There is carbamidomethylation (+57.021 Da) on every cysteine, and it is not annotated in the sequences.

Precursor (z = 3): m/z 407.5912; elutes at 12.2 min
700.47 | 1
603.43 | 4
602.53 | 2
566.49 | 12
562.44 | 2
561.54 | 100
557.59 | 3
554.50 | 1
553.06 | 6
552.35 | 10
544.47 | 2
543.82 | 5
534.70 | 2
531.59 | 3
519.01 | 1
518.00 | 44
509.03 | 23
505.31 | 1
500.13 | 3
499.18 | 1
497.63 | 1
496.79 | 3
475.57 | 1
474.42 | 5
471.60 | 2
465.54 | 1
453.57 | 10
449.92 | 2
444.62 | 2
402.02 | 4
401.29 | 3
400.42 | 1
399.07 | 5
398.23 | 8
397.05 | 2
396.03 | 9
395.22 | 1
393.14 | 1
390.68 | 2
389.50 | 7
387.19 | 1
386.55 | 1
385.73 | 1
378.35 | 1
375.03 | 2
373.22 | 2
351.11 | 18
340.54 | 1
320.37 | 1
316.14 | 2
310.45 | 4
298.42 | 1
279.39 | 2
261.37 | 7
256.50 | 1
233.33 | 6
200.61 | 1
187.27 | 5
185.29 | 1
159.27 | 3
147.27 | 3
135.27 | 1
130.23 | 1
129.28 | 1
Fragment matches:
  187.27 b2+
  351.11 b9-H2O+++
  453.57 y7++
  509.03 y8-H2O++
  518.00 y8++
  552.35 y9-H2O++
  561.54 y9++
Matches:
- VSELK(+6)EELK(+6)K(+6), highly likely, 95%
Chemical formula: C35[13C]18H95N13O18
Monoisotopic mass: 1219.7522 Da
Error: -0.3 ppm
Share of listed intensity explained: 57%
Bond coverage: 3 of 9
Species: Homo sapiens

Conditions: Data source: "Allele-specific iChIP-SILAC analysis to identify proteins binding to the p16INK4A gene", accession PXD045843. Origin (species): Homo sapiens. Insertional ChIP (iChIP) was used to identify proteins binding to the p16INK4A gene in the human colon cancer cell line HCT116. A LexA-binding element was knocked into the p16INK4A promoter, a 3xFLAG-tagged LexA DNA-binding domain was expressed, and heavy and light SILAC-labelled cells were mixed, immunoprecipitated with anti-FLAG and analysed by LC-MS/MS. Conditions of this sample: strain: HCT116; material: cells; treatment: anti-FLAG immunoprecipitation (iChIP of p16INK4A locus). Digestion was done with trypsin. Mass spectrometer LTQ Orbitrap Velos, fragmentation CID. Fragments were measured at unit resolution, so match them within 0.5 m/z.